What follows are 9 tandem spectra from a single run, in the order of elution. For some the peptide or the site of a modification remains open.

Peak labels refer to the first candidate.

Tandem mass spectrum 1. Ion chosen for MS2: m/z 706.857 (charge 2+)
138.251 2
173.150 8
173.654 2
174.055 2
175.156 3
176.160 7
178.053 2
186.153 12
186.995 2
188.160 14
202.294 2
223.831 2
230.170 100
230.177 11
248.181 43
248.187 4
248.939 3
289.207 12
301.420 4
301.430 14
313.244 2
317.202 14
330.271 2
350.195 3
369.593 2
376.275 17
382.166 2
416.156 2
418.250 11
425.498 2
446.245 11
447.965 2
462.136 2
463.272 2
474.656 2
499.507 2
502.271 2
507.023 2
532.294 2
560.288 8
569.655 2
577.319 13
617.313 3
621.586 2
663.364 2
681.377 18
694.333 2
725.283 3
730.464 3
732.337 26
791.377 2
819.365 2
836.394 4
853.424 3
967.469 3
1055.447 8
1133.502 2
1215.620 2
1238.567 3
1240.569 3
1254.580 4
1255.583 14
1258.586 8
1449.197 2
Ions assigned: 376.28: y1 +K[TMT6plex] | 681.38: y3 +SW[Dioxidation] | 853.42: y5 +GD | 967.47: y6 +N | 317.20: b1 +[TMT6plex]-S | 446.25: b2 +E | 560.29: b3 +N | 617.31: b4 +G | 732.34: b5 +D | 819.37: b6 +S | 577.32: y2-NH3 | 663.36: y3-H2O | 836.39: y5-NH3 | 289.21: a1 | 418.25: a2 | 532.29: a3 | 791.38: a6 | 230.17: tag ion
Candidates, best first:
#1 [TMT6plex]-SENGDSW[Dioxidation]K[TMT6plex] (probable)
Mods: a TMT 6/10/11-plex tag on the N-terminus, dioxidation on W7 and a TMT 6/10/11-plex tag on K8 | Monoisotopic mass: 1411.6985 Da | Neutral mass: 1411.699 Da | Order not fixed by the main ion series: none

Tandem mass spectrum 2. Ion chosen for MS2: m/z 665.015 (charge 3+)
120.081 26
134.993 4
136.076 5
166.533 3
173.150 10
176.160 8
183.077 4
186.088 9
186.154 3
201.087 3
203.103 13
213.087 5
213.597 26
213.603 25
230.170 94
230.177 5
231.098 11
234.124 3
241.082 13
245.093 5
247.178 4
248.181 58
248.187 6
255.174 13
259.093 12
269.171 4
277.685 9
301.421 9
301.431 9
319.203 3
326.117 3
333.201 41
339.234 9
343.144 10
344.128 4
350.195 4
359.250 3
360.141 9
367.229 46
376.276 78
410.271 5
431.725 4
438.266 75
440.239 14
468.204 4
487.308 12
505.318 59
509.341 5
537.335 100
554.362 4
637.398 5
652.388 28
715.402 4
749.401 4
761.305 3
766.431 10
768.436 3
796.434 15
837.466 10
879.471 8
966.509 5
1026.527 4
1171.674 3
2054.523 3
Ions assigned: 376.28: y1 +K[TMT6plex] | 505.32: y2 +E | 652.39: y3 +F | 766.43: y4 +N | 837.47: y5 +A | 966.51: y6 +E | 367.23: b1 +[TMT6plex]-H | 438.27: b2 +A | 537.34: b3 +V | 269.17: b3(2+) | 333.20: b4(2+) +Q | 796.43: b5 +M | 1026.53: b7 +TE | 359.25: y1-NH3 | 487.31: y2-H2O | 749.40: y4-NH3 | 879.47: b6-H2O | 440.24: b6-H2O(2+) | 339.23: a1 | 410.27: a2 | 509.34: a3 | 768.44: a5 | 183.08: internal EA-H2O | 186.09: internal AN | 201.09: internal EA | 203.10: internal TE-CO | 213.09: internal TE-H2O | 231.10: internal TE | 241.08: internal EE-H2O | 259.09: internal EE | 360.14: internal TEE | 120.08: Imm-F | 230.17: tag ion
Candidates, best first:
#1 [TMT6plex]-HAVQMTEEANFEK[TMT6plex] as its M+1 isotope (secure)
Mods: a TMT 6/10/11-plex tag on the N-terminus and a TMT 6/10/11-plex tag on K13 | Monoisotopic mass: 1991.0188 Da | Neutral mass: 1992.023 Da (M+1 peak) | Order not fixed by the main ion series: T6-E7

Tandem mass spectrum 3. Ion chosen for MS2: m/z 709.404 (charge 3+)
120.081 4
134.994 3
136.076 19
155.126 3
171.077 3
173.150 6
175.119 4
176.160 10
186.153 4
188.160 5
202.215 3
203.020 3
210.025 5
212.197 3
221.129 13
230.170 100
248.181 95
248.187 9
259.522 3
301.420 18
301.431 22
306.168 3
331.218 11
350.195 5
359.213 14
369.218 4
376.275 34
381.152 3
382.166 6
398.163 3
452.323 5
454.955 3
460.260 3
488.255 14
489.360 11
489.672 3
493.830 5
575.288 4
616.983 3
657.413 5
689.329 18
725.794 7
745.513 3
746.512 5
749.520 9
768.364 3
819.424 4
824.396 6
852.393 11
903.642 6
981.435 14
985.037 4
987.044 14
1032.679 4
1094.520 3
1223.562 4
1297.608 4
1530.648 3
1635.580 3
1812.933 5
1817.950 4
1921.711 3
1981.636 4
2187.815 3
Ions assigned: 376.28: y1 +K[TMT6plex] | 489.36: y2 +I | 903.64: y4 +GK[TMT6plex] | 452.32: y4(2+) | 1032.68: y5 +E | 359.21: b1 +[TMT6plex]-E | 488.26: b2 +E | 575.29: b3 +S | 689.33: b4 +N | 852.39: b5 +Y | 981.44: b6 +E | 1094.52: b7 +L | 1223.56: b8 +E | 819.42: b10(2+) +GK[TMT6plex] | 331.22: a1 | 460.26: a2 | 824.40: a5 | 657.41: internal LEGK[TMT6plex] | 136.08: Imm-Y | 230.17: tag ion
Candidates, best first:
#1 [TMT6plex]-EESNYELEGK[TMT6plex]IK[TMT6plex] (secure)
Mods: a TMT 6/10/11-plex tag on the N-terminus, a TMT 6/10/11-plex tag on K10 and a TMT 6/10/11-plex tag on K12 | Monoisotopic mass: 2125.1875 Da | Neutral mass: 2125.190 Da | Order not fixed by the main ion series: G9-K10

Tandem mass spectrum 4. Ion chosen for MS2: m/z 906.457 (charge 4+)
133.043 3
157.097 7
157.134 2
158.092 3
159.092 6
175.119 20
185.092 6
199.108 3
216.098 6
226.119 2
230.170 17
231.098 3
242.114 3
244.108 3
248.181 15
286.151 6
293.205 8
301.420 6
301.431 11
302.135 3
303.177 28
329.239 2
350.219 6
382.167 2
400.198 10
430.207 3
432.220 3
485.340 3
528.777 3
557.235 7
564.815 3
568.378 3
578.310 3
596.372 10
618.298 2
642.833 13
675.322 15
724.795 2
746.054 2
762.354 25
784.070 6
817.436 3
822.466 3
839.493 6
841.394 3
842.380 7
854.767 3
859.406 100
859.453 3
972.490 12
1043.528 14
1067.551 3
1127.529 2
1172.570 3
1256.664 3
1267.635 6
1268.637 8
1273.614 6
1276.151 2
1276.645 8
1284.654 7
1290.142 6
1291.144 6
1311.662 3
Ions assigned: 175.12: y1 +R | 303.18: y2 +Q | 432.22: y3 +E | 618.30: y4 +W | 675.32: y5 +G | 762.35: y6 +S | 859.41: y7 +P | 430.21: y7(2+) | 972.49: y8 +L | 1043.53: y9 +A | 1172.57: y10 +E | 1273.61: y11 +T | 329.24: b1 +[TMT6plex]-V | 485.34: b2 +R | 839.49: b5 +QPE | 528.78: b7(2+) +GC[Carbamidomethyl] | 578.31: b8(2+) +V | 1284.65: b9 +E | 642.83: b9(2+) | 1067.55: b17(2+) | 1290.14: b21(2+) | 158.09: y1-NH3 | 286.15: y2-NH3 | 841.39: y7-H2O | 842.38: y7-NH3 | 596.37: b3-NH3 | 822.47: b5-NH3 | 1267.64: b9-NH3 | 817.44: b12-NH3(2+) | 1256.66: a9 | 157.10: internal PS-CO | 185.09: internal PS | 216.10: internal QS | 226.12: internal QP | 231.10: internal TE | 242.11: internal PSG | 244.11: internal GW | 302.14: internal TEA | 557.24: internal PSGWE | 133.04: Imm-C(cam) | 159.09: Imm-W | 230.17: tag ion | 1268.64: b9-NH3+i
Candidates, best first:
#1 [TMT6plex]-VRQPEGC[Carbamidomethyl]VEPLRPQSGNTNTEALPSGWEQR as its M+1 isotope (probable)
Mods: a TMT 6/10/11-plex tag on the N-terminus and carbamidomethylation on C7 | Monoisotopic mass: 3620.7957 Da | Neutral mass: 3621.799 Da (M+1 peak) | Order not fixed by the main ion series: Q3-E5, G6-C7, P10-N17, T18-N19

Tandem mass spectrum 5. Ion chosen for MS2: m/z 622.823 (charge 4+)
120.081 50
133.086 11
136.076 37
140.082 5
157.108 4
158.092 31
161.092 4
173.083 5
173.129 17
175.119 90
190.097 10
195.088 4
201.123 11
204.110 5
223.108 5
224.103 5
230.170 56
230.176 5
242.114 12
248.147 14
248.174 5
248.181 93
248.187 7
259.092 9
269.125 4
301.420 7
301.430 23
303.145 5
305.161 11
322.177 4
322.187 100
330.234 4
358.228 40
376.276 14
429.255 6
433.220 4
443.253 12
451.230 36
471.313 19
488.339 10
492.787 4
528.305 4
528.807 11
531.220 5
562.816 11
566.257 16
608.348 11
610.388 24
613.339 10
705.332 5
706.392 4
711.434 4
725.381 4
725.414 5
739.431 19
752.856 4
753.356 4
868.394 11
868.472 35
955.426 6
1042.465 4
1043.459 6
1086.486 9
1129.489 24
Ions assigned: 175.12: y1 +R | 322.19: y2 +F | 451.23: y3 +E | 566.26: y4 +N[Deamidated] | 752.86: y13(2+) | 358.23: b1 +[TMT6plex]-Q | 471.31: b2 +I | 443.25: b5(2+) +REE | 492.79: b6(2+) +V | 528.31: b7(2+) +A | 157.11: y1-H2O | 158.09: y1-NH3 | 305.16: y2-NH3 | 433.22: y3-H2O | 705.33: y5-NH3 | 868.39: y6-NH3 | 955.43: y7-NH3 | 1042.47: y8-NH3 | 1129.49: y9-NH3 | 610.39: b3-NH3 | 739.43: b4-NH3 | 868.47: b5-NH3 | 562.82: b8-H2O(2+) | 613.34: b9-H2O(2+) | 706.39: b11-H2O(2+) | 330.23: a1 | 173.13: internal TV-CO | 201.12: internal TV | 259.09: internal EE | 120.08: Imm-F | 136.08: Imm-Y | 230.17: tag ion | 753.36: y13(2+)+i
Candidates, best first:
#1 [TMT6plex]-QIREEVASTVSSSYRN[Deamidated]EFR (secure)
Mods: a TMT 6/10/11-plex tag on the N-terminus and deamidation on N16 | Monoisotopic mass: 2487.2557 Da | Neutral mass: 2487.263 Da | Order not fixed by the main ion series: R3-E5, S8-R15

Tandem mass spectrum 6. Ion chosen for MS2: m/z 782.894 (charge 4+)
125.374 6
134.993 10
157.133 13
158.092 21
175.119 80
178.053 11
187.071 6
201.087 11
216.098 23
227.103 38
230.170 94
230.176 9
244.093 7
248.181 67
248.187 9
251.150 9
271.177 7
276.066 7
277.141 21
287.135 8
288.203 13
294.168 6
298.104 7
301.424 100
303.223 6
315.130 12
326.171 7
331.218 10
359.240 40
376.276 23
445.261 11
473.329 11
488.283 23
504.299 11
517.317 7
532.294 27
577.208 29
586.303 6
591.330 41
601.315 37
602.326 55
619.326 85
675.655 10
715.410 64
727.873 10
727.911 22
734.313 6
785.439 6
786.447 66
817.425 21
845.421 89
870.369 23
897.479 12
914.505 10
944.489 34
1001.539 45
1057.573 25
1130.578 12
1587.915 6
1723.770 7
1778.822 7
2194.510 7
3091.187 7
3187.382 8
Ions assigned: 175.12: y1 +R | 288.20: y2 +I | 359.24: y3 +A | 488.28: y4 +E | 602.33: y5 +N | 715.41: y6 +L | 786.45: y7 +A | 914.51: y8 +Q | 1001.54: y9 +S | 1130.58: y10 +E | 601.32: y11(2+) +A | 331.22: b1 +[TMT6plex]-T | 445.26: b3 +GG | 532.29: b4 +S | 619.33: b5 +S | 845.42: b7 +PE | 944.49: b8 +V | 1057.57: b9 +L | 158.09: y1-NH3 | 271.18: y2-NH3 | 897.48: y8-NH3 | 303.22: a1 | 504.30: a4 | 591.33: a5 | 817.43: a7 | 187.07: internal DA | 201.09: internal AE | 216.10: internal SQ | 227.10: internal PE | 244.09: internal NE | 251.15: internal LH | 276.07: internal C[Carbamidomethyl]D | 287.14: internal SQA | 294.17: internal HR | 315.13: internal NEA | 326.17: internal PEV | 577.21: internal PFGC[Carbamidomethyl]D | 230.17: tag ion
Candidates, best first:
#1 [TMT6plex]-TGGSSPEVLHRPFGC[Carbamidomethyl]DAESQALNEAIR as its M+1 isotope (secure)
Mods: a TMT 6/10/11-plex tag on the N-terminus and carbamidomethylation on C15 | Monoisotopic mass: 3126.5356 Da | Neutral mass: 3127.547 Da (M+1 peak) | Order not fixed by the main ion series: P6-E7, H10-D16

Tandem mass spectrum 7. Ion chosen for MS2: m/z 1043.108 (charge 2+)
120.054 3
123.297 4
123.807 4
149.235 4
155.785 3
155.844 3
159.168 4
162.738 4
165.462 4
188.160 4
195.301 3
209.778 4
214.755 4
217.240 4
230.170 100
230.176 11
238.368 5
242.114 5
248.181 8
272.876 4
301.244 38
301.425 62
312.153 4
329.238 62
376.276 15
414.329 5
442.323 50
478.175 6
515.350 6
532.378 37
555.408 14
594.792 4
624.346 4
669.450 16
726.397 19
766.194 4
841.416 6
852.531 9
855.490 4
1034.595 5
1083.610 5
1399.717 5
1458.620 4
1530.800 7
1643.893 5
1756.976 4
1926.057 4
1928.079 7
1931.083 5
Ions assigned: 376.28: y1 +K[TMT6plex] | 532.38: y2 +R | 1083.61: y7 | 329.24: b1 +[TMT6plex]-V | 442.32: b2 +L | 555.41: b3 +I | 669.45: b4 +N | 515.35: y2-NH3 | 855.49: y5-NH3 | 301.24: a1 | 414.33: a2 | 230.17: tag ion
Candidates, best first:
#1 [TMT6plex]-VLINFNAPNPQDRK[TMT6plex] as its M+1 isotope (favoured)
#2 [TMT6plex]-VLINFN[Deamidated]APNPQDRK[TMT6plex] (outside chance)
Neutral mass: 2084.201 Da (M+1 peak)

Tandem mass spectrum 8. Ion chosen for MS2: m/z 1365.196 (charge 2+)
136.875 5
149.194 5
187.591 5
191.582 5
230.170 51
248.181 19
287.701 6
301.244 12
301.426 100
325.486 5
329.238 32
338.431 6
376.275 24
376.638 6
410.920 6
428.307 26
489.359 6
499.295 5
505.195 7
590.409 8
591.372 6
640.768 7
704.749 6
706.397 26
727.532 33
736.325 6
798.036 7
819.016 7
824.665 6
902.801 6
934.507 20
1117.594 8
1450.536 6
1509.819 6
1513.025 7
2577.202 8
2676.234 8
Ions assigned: 376.28: y1 +K[TMT6plex] | 489.36: y2 +L | 590.41: y3 +T | 1117.59: y8 | 329.24: b1 +[TMT6plex]-V | 428.31: b2 +V | 591.37: b3 +Y | 706.40: b4 +D | 934.51: b6 +LD | 301.24: a1 | 230.17: tag ion
Candidates, best first:
#1 [TMT6plex]-VVYDLDN[Deamidated]PTYTTPEEGDTLK[TMT6plex] (favoured)
#2 [TMT6plex]-VVYDLDNPTYTTPEEGDTLK[TMT6plex] as its M+1 isotope (outside chance)
Neutral mass: 2728.377 Da

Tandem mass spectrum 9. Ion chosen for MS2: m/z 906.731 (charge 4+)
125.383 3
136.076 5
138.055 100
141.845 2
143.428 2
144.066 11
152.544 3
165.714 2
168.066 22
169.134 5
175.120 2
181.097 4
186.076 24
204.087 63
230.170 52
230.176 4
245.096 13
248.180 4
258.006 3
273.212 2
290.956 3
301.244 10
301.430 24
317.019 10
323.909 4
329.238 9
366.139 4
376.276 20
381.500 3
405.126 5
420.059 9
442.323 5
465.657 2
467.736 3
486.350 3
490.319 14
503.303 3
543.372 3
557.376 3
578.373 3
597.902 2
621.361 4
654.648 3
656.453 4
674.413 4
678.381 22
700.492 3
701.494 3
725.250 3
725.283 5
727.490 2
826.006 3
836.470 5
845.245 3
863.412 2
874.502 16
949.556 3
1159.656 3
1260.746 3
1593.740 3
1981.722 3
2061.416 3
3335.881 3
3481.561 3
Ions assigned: 376.28: y1 +K[TMT6plex] | 490.32: y2 +N | 621.36: y3 +M | 678.38: y4 +G | 874.50: y6 +PV | 503.30: b3 +[TMT6plex]-SVS | 836.47: b6 +IGY | 949.56: b7 +L | 136.08: Imm-Y | 230.17: tag ion
Candidates, best first:
#1 [TMT6plex]-SVSIGYLLVK[TMT6plex]HSQTDQEPM[Oxidation]C[Carbamidomethyl]PVGMNK[TMT6plex] as its M+2 isotope (outside chance)
#2 [TMT6plex]-SVSIGYLLVK[TMT6plex]HSQ[Deamidated]TDQEPM[Oxidation]C[Carbamidomethyl]PVGMNK[TMT6plex] as its M+1 isotope (outside chance)
#3 [TMT6plex]-SVSIGYLLVK[TMT6plex]HSQTDQ[Deamidated]EPM[Oxidation]C[Carbamidomethyl]PVGMNK[TMT6plex] as its M+1 isotope (outside chance)
#4 [TMT6plex]-SVSIGYLLVK[TMT6plex]HSQTDQEP[Oxidation]MC[Carbamidomethyl]PVGMNK[TMT6plex] as its M+2 isotope (outside chance)
Neutral mass: 3622.895 Da (M+2 peak)

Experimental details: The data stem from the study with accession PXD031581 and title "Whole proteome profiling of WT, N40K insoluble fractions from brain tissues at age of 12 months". Material from Mus musculus was analysed. Sample details: run type: fraction series; material: hippocampus; time: 12 months of age; extract: RIPA-insoluble fraction (8 M urea, 2% SDS); tmt mix: wild type and N40K transgenic; fraction: 34. Enzyme: trypsin. The peptide ions were fragmented by HCD; the mass spectrometer was Q Exactive HF.